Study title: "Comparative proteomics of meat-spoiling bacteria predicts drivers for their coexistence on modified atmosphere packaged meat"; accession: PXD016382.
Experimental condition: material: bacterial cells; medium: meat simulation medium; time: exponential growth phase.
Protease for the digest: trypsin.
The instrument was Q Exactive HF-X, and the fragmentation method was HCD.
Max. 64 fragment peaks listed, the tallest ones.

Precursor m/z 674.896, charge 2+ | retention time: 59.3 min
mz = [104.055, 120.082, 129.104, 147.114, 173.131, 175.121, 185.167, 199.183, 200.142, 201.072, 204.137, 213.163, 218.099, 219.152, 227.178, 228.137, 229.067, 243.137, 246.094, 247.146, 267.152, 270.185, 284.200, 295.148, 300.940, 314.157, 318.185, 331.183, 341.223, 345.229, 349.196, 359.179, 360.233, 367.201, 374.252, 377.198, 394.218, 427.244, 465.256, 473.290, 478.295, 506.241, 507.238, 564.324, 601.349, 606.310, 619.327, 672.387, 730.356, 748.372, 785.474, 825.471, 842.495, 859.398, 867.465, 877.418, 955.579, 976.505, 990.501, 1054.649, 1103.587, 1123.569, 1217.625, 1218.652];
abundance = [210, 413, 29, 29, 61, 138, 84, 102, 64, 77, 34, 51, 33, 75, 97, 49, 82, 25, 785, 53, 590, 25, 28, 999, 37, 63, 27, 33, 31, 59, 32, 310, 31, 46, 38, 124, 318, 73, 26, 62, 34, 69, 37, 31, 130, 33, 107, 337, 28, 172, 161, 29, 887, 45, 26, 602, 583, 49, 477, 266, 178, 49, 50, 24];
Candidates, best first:
1. FFVLGLAQQGLR: 0.99
Modified residues: none | Cleavages seen: 9 of 11 | Protein's organism: Carnobacterium maltaromaticum
Annotation: b2 at 295.148; y8 at 842.495; a2 at 267.152; y9 at 955.579; imm. F at 120.082; y6 at 672.387; b3 at 394.218; y10 at 1054.649; y7 at 785.474; y1 at 175.121; y5 at 601.349; internal-VL-CO at 185.167; internal-FV-CO at 219.152; y4 at 473.290; y3 at 345.229; internal-FV at 247.146; internal-VL at 213.163; y9^2+ at 478.295; internal-FVL at 360.233; b5 at 564.324; y8-NH3 at 825.471; internal-LGL at 284.200; internal-VLG at 270.185